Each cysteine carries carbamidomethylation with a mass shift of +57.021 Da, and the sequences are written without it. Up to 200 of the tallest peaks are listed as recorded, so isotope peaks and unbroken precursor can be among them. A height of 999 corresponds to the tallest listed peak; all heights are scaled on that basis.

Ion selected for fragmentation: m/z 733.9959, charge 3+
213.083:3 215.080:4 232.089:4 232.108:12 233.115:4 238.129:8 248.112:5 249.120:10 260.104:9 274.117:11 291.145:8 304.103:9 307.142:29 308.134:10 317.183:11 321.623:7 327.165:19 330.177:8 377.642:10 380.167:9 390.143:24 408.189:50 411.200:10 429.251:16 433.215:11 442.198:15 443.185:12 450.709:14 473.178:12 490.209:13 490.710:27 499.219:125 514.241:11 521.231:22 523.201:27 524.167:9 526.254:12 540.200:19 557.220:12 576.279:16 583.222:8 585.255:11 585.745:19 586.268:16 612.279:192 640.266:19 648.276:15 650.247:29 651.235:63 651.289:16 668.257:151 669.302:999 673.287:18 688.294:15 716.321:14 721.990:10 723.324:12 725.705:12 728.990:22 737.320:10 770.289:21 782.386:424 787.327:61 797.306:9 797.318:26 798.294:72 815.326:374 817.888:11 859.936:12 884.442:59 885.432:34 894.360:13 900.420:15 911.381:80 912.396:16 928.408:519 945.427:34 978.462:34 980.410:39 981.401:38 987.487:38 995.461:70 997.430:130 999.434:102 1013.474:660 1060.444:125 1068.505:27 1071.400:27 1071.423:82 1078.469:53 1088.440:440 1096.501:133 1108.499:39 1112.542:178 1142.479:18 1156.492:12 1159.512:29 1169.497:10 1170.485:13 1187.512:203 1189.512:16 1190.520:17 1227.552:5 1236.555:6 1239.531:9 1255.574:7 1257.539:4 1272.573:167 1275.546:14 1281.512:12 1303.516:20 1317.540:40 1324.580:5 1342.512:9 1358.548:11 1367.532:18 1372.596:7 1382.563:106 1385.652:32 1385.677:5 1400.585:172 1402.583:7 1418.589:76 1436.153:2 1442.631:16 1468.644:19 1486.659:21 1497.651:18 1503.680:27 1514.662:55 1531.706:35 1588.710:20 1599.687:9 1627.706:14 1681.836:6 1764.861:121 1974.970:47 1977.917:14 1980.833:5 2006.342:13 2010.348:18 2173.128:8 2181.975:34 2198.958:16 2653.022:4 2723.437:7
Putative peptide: unassigned

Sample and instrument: Biological source: Homo sapiens. Proteolytic enzyme: trypsin. MS used: timsTOF Pro. Peaks come from MaxQuant's processed lists, in which most multiply charged fragments are given as 1+.